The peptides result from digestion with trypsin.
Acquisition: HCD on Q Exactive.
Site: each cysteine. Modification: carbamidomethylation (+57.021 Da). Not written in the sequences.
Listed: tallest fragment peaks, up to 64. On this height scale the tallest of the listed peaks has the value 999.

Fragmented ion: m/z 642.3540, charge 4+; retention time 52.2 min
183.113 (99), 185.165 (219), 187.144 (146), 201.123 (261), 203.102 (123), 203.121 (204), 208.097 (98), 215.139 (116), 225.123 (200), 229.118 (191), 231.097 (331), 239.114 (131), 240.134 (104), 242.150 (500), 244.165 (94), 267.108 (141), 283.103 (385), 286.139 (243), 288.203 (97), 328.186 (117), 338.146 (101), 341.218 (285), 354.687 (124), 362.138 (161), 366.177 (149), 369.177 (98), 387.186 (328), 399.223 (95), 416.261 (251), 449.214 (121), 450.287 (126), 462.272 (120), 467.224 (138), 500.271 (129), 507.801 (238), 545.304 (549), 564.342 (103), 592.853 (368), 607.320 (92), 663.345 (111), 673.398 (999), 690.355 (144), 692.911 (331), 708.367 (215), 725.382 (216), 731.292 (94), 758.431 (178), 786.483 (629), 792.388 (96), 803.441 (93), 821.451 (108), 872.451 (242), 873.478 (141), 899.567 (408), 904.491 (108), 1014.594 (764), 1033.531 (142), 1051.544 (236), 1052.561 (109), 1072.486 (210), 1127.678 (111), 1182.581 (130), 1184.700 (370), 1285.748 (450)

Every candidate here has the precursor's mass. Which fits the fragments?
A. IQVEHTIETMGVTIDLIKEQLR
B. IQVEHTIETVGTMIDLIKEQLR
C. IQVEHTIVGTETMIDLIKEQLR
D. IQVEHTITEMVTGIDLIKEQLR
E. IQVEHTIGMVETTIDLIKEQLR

D; IQVEHTITEMVTGIDLIKEQLR. Tally of matched b and y ions: 23 for A, 20 for B, 18 for C, 26 for D and 18 for E.

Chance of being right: 0.99
Matched peaks:
183.113	int(VT-H2O)
187.144	int(TI-CO)
201.123	int(VT)
203.102	int(TE-CO)
215.139	int(TI)
225.123	b2-NH3
229.118	int(VE)
231.097	int(TE)
239.114	int(HT)
242.150	b2
267.108	int(EH)
286.139	int(GID)
288.203	y2
341.218	b3
354.687	b6++
362.138	int(TEM)
366.177	int(VEH)
387.186	int(TGID)
399.223	int(GIDL)
416.261	y3
450.287	y7++
462.272	y12+++
467.224	int(VEHT)
507.801	y8++
545.304	y4
564.342	y9++
592.853	y10++
607.320	b5
673.398	y5
690.355	b6-H2O
692.911	y12++
708.367	b6
758.431	y13++
786.483	y6
803.441	b7-H2O
821.451	b7
873.478	y15++
899.567	y7
904.491	b8-H2O
1014.594	y8
1033.531	b9-H2O
1051.544	b9
1127.678	y9
1182.581	b10
1184.700	y10
1285.748	y11